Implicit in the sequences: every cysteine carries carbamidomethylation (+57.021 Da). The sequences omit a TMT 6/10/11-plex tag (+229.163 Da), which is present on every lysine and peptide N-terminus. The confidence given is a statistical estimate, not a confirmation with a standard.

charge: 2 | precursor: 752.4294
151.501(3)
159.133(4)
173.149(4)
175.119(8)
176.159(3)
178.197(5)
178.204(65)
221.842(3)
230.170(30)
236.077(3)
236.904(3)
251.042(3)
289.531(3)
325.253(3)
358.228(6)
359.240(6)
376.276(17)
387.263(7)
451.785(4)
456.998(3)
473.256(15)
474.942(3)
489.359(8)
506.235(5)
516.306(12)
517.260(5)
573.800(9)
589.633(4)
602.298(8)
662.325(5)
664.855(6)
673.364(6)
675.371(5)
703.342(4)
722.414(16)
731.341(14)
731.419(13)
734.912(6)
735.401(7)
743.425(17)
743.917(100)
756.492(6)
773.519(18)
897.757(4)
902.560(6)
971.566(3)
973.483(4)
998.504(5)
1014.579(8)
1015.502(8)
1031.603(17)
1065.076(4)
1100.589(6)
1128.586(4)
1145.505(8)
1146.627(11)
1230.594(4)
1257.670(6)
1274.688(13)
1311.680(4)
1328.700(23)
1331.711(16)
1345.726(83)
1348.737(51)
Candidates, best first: {"QDEEQRLK": "99%"}
PTMs: only the fixed ones; Chemical formula: C58[13C]8H112N16[15N]2O21; Monoisotopic mass: 1502.8459 Da; Explained intensity: 43%; Bond coverage: 6 of 7; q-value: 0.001; Organism: Mus musculus; Order taken from the database: Q5-R6
Annotation: y1 = 376.276 | y2 = 489.359 | y4 = 773.519 | y4++ = 387.263 | y5 = 902.560 | y5++ = 451.785 | y6 = 1031.603 | y6++ = 516.306 | y7 = 1146.627 | b1 = 358.228 | b2 = 473.256 | b3 = 602.298 | b4 = 731.341 | b6 = 1015.502 | b7 = 1128.586 | y4-NH3 = 756.492 | y6-NH3 = 1014.579 | a4 = 703.342 | a7 = 1100.589 | precursor-H2O++ = 743.425 | precursor-NH3++ = 743.917 | whole tag = 230.170

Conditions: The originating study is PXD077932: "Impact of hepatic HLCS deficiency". Taxonomy: Mus musculus. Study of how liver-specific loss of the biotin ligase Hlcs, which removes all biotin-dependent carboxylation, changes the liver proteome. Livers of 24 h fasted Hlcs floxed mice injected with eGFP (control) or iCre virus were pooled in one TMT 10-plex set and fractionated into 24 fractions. Protease: trypsin. The instrument in this experiment was Orbitrap Fusion Lumos; ions were fragmented by HCD.